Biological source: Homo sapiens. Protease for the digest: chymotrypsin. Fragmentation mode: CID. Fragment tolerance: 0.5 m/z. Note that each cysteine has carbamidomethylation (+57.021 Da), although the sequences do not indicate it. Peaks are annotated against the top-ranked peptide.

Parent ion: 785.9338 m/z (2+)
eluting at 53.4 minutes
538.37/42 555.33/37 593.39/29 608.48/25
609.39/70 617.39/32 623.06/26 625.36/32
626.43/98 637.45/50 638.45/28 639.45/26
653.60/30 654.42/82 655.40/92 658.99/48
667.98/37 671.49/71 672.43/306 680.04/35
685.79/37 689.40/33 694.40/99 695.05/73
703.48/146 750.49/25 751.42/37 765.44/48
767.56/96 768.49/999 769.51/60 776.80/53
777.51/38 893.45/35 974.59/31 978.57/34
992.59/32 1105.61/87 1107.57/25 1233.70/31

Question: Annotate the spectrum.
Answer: 978.57 is y9, 1107.57 is y10, 680.04 is y12^2+, 593.39 is b5, 694.40 is b6, 765.44 is b7, 893.45 is b8, 992.59 is b9, 1105.61 is b10, 1233.70 is b11, 703.48 is b13^2+, 974.59 is b9-H2O

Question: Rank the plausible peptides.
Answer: VLNHETAKVIQTAF
Chance of being right: 99%
Other contenders: -

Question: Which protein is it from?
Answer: Cholesteryl ester transfer protein (CETP, P11597), residues 39 to 52.